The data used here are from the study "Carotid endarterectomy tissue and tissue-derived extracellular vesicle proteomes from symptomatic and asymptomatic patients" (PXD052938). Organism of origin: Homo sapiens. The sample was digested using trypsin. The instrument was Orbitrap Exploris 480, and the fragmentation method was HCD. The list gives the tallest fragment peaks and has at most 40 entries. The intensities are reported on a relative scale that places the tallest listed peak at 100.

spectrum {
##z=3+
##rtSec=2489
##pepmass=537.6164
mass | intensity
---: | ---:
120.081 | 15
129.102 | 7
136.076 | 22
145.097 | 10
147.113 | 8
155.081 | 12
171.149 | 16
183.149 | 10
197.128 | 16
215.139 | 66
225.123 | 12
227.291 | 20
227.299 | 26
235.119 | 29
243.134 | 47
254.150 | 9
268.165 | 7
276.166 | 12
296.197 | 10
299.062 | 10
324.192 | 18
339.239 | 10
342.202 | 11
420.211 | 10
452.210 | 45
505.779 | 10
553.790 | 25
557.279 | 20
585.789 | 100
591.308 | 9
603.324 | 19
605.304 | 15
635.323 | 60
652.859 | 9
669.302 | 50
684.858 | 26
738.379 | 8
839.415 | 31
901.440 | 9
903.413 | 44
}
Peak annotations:
136.076  Imm-Y
155.081  int(GP)
215.139  a2
225.123  b2-H2O
235.119  int(PH)
243.134  b2
254.150  int(VGP)
268.165  int(GPL)
324.192  b3-H2O
342.202  b3
420.211  y7-CH4SO++
452.210  y7++
553.790  y10-CH4SO++
557.279  y9++
585.789  y10++
603.324  y11-CH4SO++
605.304  y5-CH4SO
635.323  y11++
652.859  y12-CH4SO++
669.302  y5
684.858  y12++
839.415  y7-CH4SO
903.413  y7
Peptide: ELVVGPLPHPSYM[+15.9949]R
Reliability: likely
Could also be: ELVVGPLPHP[+15.9949]SYMR (long shot)
Precursor neutral mass: 1609.827 Da